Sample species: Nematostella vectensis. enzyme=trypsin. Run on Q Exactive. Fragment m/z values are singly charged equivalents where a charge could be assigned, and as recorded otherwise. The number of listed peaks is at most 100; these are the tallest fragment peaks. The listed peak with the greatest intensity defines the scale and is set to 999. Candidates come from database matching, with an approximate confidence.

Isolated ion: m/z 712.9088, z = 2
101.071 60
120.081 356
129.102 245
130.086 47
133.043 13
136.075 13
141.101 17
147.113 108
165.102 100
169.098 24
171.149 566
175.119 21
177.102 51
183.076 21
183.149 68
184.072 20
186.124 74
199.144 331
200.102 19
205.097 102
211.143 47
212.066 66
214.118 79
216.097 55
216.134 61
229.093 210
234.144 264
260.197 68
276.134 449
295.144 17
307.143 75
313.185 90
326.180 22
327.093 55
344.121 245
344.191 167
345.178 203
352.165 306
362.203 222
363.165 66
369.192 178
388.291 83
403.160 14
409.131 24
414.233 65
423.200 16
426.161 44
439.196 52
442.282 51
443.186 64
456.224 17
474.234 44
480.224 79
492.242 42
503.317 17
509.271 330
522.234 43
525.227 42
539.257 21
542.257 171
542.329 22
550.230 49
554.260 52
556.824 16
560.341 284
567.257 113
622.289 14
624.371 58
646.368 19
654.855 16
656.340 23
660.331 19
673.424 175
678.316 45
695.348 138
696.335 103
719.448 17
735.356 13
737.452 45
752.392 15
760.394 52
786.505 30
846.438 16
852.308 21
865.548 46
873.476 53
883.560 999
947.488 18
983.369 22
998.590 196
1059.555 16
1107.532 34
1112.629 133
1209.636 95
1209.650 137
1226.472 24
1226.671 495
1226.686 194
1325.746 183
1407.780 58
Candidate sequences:
  VVNNDPIIGDKLK	0.99
Formula: C63H109N17O20; Share of listed intensity explained: 52%; Protein match: Alpha-1,4 glucan phosphorylase (NEMVEDRAFT_v1g246875, A7SR65); Order not shown by the fragments: none
Ion assignments:
129.102 → y(1)-H2O
130.086 → y(1)-NH3
147.113 → y(1)
171.149 → a(2)
183.149 → int(PI-CO)
186.124 → int(VN-CO)
199.144 → b(2)
211.143 → int(PI)
214.118 → int(VN)
229.093 → int(NN)
260.197 → y(2)
313.185 → b(3)
344.121 → int(NND)
388.291 → y(3)
414.233 → int(IGDK)
442.282 → y(8)++
443.186 → int(VNND)
503.317 → y(4)
525.227 → b(5)-NH3
542.257 → b(5)
542.329 → y(5)-H2O
556.824 → y(10)++
560.341 → y(5)
622.289 → b(6)-NH3
624.371 → int(PIIGDK)
654.855 → y(12)-NH3++
673.424 → y(6)
752.392 → b(7)
786.505 → y(7)
865.548 → y(8)-H2O
883.560 → y(8)
998.590 → y(9)
1112.629 → y(10)
1209.650 → y(11)-NH3
1226.671 → y(11)
1325.746 → y(12)